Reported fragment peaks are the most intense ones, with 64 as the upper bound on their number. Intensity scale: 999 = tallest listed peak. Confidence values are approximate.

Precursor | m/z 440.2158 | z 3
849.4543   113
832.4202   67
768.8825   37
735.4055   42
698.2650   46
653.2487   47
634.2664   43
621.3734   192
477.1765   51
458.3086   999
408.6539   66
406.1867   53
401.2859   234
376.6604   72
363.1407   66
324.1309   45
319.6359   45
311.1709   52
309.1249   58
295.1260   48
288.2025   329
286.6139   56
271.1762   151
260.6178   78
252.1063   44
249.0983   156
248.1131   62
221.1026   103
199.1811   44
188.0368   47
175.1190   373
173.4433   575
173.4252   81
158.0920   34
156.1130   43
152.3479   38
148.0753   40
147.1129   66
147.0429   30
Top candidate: GM(+15.99)QHNNYGLIR
Estimated confidence: 99%
Mods: oxidation on M2 | Elemental formula: C55H87N19O17S | Theoretical neutral mass: 1317.6248 Da | Mass error: +0.6 ppm | Cleavages seen: 7 of 10 | Organism: Clostridioides difficile | Order not shown by the fragments: G1-H4
Explained peaks: y(1) = 175.1190, y(2) = 288.2025, y(3) = 401.2859, y(4) = 458.3086, y(5) = 621.3734, y(6) = 735.4055, y(7) = 849.4543, b(6) = 698.2650, y(1)-NH3 = 158.0920, y(2)-NH3 = 271.1762, y(7)-NH3 = 832.4202, b(6)-CH4SO = 634.2664, int HN = 252.1063

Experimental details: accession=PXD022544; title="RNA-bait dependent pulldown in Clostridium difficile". The analysed material came from Clostridioides difficile 630. Experimental condition: strain: 630; material: cell lysate; extract: RNA-bait pull-down eluate (streptavidin beads). enzyme=trypsin. Mass spectrometer: Orbitrap Fusion. Fragmentation method: HCD.